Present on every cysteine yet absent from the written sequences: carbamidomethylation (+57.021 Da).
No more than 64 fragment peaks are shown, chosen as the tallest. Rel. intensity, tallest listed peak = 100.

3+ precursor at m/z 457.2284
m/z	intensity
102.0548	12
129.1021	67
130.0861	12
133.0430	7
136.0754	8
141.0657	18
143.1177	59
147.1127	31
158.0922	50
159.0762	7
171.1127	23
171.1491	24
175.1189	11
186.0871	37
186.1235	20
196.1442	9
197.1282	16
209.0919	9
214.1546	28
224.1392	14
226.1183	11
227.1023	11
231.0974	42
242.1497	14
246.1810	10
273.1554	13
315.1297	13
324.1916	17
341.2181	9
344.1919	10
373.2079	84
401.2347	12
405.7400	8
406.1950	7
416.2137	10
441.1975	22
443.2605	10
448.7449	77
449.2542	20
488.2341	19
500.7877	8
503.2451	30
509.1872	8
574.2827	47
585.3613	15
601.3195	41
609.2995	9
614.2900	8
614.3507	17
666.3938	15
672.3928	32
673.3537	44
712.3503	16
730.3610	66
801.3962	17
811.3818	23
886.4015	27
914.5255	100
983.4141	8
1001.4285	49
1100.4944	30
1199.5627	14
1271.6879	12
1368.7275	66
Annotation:
| m/z | ion |
|---|---|
| 129.10 | y1-H2O |
| 143.12 | a2 |
| 1001.43 | y9 |
| 147.11 | y1 |
| 1100.49 | y10 |
| 886.40 | y8 |
| 171.11 | b2 |
| 1199.56 | y11 |
| 130.09 | y1-NH3 |
| 344.19 | y3-H2O |
| 614.29 | y5 |
| 983.41 | y9-H2O |
Proposed peptide: GIVVDSNAHDQSK [confident]
Modified residues: none
Molecular formula: C56H92N18O22
Monoisotopic mass: 1368.6634 Da
Precursor mass error: +0.0 ppm
Protein: Cell wall integrity protein scw1-like (LOC104218413, A0A1U7VLH3)
Neutral mass: 1368.663 Da
Order not shown by the fragments: G1-I2, S6-A8, H9-S12

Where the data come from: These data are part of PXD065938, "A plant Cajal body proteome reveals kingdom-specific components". Biological source: Nicotiana benthamiana. Conditions of this sample: material: leaf nuclear fractions and isolated Cajal bodies; extract: fluorescence-activated sorted nuclei and particles, crosslink reversed; method: label-free, Orbitrap Exploris 480, top20 HCD; pooled peak list. enzyme=trypsin. Multiply charged fragments may be listed at their singly charged m/z, since the data were charge-deconvoluted.